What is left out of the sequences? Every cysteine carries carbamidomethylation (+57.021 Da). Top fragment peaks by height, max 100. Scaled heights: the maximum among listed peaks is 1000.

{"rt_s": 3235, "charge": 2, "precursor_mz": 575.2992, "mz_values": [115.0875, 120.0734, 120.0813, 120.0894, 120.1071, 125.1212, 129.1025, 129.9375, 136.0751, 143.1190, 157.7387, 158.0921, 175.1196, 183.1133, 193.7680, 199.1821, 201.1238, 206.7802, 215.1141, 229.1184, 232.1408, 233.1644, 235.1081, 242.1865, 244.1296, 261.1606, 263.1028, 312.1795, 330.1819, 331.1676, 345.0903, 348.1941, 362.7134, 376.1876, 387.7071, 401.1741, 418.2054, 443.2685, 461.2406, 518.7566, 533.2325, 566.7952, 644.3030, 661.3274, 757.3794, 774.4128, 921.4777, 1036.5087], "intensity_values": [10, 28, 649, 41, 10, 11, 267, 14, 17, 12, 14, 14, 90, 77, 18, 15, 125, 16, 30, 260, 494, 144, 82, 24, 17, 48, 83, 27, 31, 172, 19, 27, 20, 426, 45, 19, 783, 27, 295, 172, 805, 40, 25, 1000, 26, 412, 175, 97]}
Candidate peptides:
  LDFLKDGEGR: 99%
Mods: none; Chemical formula: C50H80N14O17; Error: +1.1 ppm; Intensity explained: 90%; Protein's organism: Homo sapiens; Order not fixed by the main ion series: G7-E8
Annotated peaks: 661.3274 [y_6], 533.2325 [y_5], 418.2054 [y_4], 120.0813 [imm F], 232.1408 [y_2], 376.1876 [b_3], 774.4128 [y_7], 461.2406 [y_8++], 229.1184 [b_2], 921.4777 [y_8], 331.1676 [y_6++], 518.7566 [y_9++], 233.1644 [internal-FL-CO], 201.1238 [a_2], 1036.5087 [y_9], 175.1196 [y_1], 263.1028 [internal-DF], 235.1081 [internal-DF-CO], 261.1606 [internal-FL], 387.7071 [y_7++], 215.1141 [y_2-NH3], 348.1941 [a_3], 757.3794 [y_7-NH3], 644.3030 [y_6-NH3], 242.1865 [internal-LK], 401.1741 [y_4-NH3], 244.1296 [internal-KD], 158.0921 [y_1-NH3]

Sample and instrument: Species sampled: Homo sapiens. The fragments were produced by HCD.